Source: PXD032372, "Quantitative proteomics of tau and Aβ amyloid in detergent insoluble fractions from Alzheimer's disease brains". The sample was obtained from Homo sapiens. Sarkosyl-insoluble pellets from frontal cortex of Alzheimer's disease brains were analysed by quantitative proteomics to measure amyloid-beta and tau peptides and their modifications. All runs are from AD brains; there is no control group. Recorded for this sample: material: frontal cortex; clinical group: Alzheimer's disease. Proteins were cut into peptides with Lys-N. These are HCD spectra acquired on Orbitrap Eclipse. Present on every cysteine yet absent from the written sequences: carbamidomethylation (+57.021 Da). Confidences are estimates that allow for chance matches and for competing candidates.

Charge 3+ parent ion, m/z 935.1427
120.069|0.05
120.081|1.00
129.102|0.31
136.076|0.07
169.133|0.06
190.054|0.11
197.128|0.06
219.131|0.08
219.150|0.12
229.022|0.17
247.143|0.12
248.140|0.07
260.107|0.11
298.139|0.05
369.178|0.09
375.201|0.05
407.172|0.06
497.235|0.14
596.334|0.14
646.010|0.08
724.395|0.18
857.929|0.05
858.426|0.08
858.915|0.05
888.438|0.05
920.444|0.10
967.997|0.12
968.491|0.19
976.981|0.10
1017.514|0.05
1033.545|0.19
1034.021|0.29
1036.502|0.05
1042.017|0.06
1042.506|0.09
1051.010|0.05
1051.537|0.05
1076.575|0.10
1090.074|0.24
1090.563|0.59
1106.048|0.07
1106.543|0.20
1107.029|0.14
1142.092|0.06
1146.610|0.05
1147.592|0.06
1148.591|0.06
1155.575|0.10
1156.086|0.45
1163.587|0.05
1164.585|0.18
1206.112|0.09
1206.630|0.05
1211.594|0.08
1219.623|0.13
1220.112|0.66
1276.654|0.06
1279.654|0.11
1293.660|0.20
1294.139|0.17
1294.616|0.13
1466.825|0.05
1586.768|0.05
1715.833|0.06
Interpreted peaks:
219.131  y2
596.334  b6
724.395  b7
1033.545  b10
1146.610  b11
967.997  b17++
1090.074  b19++
1155.575  b20++
1219.623  b21++
369.178  internal PVGD
375.201  internal QFV
407.172  internal MQF
497.235  internal PVGDQ
120.081  immonium F
968.491  b17++ M+1
Matches:
1) KVPVGDQPPDIEFQIRDMLMQFVT [90%]
Elemental formula: C126H199N31O37S2 | Calculated monoisotopic mass: 2802.4085 Da | Error: -0.8 ppm | Explained intensity: 31% | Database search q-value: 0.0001 | Source protein: Dynamin-1 (DNM1, Q05193) | Taxon: Homo sapiens | Measured neutral mass: 2802.406 Da | Stretches of unproven order: K1-D6, P8-D10, E12-D17, M18-L19, V23-T24